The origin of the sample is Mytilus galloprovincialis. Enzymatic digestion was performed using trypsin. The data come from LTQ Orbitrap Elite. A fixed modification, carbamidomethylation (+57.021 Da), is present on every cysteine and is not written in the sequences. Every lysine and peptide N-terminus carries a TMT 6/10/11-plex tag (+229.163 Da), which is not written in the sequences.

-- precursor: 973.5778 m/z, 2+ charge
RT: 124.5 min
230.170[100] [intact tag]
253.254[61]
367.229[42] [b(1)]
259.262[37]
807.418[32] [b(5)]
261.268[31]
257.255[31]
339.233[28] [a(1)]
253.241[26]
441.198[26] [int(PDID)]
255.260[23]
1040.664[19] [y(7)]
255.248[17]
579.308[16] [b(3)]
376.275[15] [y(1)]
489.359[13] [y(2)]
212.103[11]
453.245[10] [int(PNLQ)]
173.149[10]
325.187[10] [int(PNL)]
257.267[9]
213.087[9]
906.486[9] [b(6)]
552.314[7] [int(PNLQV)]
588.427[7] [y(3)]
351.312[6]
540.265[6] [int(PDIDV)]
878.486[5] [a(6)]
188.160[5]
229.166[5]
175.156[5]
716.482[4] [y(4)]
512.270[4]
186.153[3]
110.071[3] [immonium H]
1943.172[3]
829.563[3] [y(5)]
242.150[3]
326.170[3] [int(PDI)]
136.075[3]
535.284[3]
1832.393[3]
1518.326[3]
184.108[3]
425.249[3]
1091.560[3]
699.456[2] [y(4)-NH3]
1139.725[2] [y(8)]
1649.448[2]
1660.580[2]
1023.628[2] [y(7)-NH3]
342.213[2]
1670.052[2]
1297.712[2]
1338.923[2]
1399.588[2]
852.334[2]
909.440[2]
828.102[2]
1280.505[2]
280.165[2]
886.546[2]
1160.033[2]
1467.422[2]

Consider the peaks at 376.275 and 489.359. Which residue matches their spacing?
The spacing of 113.084 matches leucine or isoleucine (L/I), whose residue mass is 113.084.

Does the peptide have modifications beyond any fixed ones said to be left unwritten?
None.

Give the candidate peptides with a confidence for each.
HPDIDVPNLQVIK, firm, 99%

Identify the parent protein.
Small subunit ribosomal protein S10e (MGAL_10B009147, A0A8B6F519), residues 53 to 65; the same sequence is also encoded elsewhere (other genes: 1).

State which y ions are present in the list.
y1, y2, y3, y4, y5, y7 and y8.

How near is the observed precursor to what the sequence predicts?
Theoretical m/z 973.5774; mass error +0.4 ppm.